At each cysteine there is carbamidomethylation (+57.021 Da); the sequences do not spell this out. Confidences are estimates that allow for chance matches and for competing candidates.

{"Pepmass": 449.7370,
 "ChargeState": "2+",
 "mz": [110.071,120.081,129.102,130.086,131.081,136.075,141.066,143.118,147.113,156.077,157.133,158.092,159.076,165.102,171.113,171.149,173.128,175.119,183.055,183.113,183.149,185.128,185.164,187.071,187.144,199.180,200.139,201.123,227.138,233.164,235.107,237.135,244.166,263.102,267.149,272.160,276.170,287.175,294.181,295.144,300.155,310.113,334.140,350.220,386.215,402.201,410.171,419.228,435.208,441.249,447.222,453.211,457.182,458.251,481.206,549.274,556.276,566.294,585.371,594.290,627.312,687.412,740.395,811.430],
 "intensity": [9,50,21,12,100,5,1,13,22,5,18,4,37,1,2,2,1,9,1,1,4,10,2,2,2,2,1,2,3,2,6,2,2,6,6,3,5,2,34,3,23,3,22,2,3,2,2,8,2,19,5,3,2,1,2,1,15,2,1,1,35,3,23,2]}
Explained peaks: y1+ = 147.113, y2+ = 294.181, y3+ = 441.249, y4+ = 556.276, y5+ = 627.312, y6+ = 740.395, y7+ = 811.430, b2+ = 159.076, b3+ = 272.160, y1-H2O+ = 129.102, y1-NH3+ = 130.086, y2-H2O+ = 276.170, b2-H2O+ = 141.066, a2+ = 131.081, a3+ = 244.166, internal AL-CO = 157.133, internal AL = 185.128, internal AD = 187.071, internal DF-CO = 235.107, internal DF = 263.102, internal FF-CO = 267.149, internal FF = 295.144, internal LAD = 300.155, internal ADF = 334.140, internal DFF = 410.171, internal LADF = 447.222, internal ADFF = 481.206, immonium F = 120.081
Likeliest peptide: SALADFFK [99%]
Modified residues: none
Formula: C43H63N9O12
Monoisotopic mass: 897.4596 Da
Error: -0.2 ppm
Intensity explained: 81%

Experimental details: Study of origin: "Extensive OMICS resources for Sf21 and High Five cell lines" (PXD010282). Organisms in this study: Spodoptera frugiperda and Trichoplusia ni. Experimental condition: strain: Sf21; material: cells; extract: tryptic peptides, high pH reversed-phase prefractionated; method: MaxQuant Andromeda peak list, HCD FTMS. Enzymatic digestion was performed using trypsin. Fragments with a clear isotope pattern were recalculated as singly charged ions.